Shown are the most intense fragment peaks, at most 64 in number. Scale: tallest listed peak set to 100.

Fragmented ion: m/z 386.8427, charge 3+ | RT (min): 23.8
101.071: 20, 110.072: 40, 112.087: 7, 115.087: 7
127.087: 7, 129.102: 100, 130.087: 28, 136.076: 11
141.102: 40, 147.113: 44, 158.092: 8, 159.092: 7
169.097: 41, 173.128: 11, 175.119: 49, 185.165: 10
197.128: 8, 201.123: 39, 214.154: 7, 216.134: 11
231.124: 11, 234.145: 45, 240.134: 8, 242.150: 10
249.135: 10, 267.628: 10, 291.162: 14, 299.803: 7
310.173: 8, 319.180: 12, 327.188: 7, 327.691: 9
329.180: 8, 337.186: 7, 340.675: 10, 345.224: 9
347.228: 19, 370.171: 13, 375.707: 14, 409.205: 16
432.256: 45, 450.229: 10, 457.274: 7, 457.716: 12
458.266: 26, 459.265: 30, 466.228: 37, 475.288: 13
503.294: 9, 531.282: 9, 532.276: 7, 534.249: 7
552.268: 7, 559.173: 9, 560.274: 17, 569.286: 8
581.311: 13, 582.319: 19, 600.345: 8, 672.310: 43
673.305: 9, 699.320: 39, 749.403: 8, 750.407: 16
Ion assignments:
175.119,y1
345.224,y3
432.256,y4
503.294,y5
600.345,y6
559.173,b4
158.092,y1-NH3
110.072,immonium H
112.087,immonium R-NH3
Suggested sequence: NM[Oxidation]HC[Carbamidomethyl]PASGIR
Confidence: almost certain, 98%
Modified residues: oxidation on M2 and carbamidomethylation on C4
Molecular formula: C45H75N17O15S2
Precursor mass error: -0.6 ppm
Explained intensity: 16%
Backbone bonds with an ion: 5 of 9
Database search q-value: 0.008
Protein's organism: Mus musculus
Order taken from the database: N1-C4, G8-I9

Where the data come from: Organism: Mus musculus. Conditions of this sample: genotype: wild type; material: intestine; extract: integral membrane fraction (carbonate-extracted); time: adult. Enzymatic digestion was performed using trypsin.